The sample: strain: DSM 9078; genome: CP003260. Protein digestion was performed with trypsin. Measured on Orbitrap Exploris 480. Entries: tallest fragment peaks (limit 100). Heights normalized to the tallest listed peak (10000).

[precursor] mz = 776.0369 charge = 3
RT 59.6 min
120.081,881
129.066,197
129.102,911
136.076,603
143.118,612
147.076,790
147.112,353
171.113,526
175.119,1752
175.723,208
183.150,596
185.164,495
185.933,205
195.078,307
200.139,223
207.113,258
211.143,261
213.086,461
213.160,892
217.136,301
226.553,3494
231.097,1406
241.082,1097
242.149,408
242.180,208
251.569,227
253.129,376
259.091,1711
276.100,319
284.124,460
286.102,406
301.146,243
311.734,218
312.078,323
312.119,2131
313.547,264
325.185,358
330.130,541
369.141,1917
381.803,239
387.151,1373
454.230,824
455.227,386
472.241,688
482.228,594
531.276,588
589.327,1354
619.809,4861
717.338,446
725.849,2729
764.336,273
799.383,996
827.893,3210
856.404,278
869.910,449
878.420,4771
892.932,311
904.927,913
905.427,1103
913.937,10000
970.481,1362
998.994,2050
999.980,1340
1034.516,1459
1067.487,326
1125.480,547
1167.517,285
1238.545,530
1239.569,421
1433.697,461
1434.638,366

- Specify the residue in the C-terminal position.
  It is arginine (R).

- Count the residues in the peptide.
  Its length is 22 residues.

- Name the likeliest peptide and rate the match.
  EEAGIATGFPDGTYRGDEAITR [firm, 99%]

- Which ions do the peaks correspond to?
  F immonium = 120.08; internal AG = 129.07; Y immonium = 136.08; internal GI-CO = 143.12; internal GI = 171.11; y1 = 175.12; internal PD = 213.09; a2 = 231.10; b2-H2O = 241.08; internal AGI = 242.15; b2 = 259.09; b3-H2O = 312.12; b3 = 330.13; b4-H2O = 369.14; b4 = 387.15; b5-H2O = 482.23; y5 = 589.33; y11 2+ = 619.81; y13-NH3 2+ = 717.34; y13 2+ = 725.85; y14 2+ = 799.38; y15 2+ = 827.89; y16-NH3 2+ = 869.91; y16 2+ = 878.42; y17-H2O 2+ = 904.93; y17-NH3 2+ = 905.43; y17 2+ = 913.94; y18 2+ = 970.48; y19 2+ = 998.99; y20 2+ = 1034.52; b21-H2O 2+ = 1067.49

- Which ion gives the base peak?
  Peak at m/z 913.937, assigned y17 2+: the last 17 residues (ATGFPDGTYRGDEAITR), charge 2+.

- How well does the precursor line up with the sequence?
  The error is +0.7 ppm relative to the theoretical m/z of 776.0364.

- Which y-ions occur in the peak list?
  y1, y5, y11, y13, y14, y15, y16, y17, y18, y19 and y20.

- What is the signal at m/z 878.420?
  m/z 878.420 represents y16 2+, namely the last 16 residues (TGFPDGTYRGDEAITR), charge 2+.